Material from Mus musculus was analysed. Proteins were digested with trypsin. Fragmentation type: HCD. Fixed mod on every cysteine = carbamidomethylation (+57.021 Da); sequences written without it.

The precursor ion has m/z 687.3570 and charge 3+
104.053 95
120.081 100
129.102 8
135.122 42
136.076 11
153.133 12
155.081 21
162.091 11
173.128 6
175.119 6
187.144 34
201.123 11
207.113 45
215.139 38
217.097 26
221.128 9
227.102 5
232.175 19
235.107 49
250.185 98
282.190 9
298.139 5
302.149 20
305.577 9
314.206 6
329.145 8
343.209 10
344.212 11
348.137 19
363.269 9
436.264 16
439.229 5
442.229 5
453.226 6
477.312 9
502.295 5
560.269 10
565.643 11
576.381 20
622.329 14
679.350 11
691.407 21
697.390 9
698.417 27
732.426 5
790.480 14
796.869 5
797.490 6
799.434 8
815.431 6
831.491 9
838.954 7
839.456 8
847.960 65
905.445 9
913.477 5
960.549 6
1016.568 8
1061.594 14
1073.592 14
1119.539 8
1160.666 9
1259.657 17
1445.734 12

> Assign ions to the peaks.
120.08  F immonium
250.19  y2
104.05  M immonium
847.96  y16++
235.11  b2
207.11  a2
135.12  y1-H2O
217.10  b2-H2O
155.08  internal PG
691.41  y6
576.38  y5
302.15  internal PGF
232.18  y2-H2O
348.14  b3-H2O
1259.66  y12
436.26  internal PGFK(+6)
1073.59  y10
622.33  internal PGFK(+6)GE
790.48  y7
153.13  y1
565.64  y16+++
282.19  internal FK(+6)
697.39  y13++
363.27  y3
477.31  y4
839.46  y16-H2O++ isotope
329.15  internal DVN
799.43  y15++
1016.57  y9
838.95  y16-H2O++
227.10  internal PE
913.48  y17++
442.23  internal DVNL

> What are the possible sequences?
FSMPGFK(+6)GEGPEVDVNLPK(+6)
Confidence in the match: very strong, 99%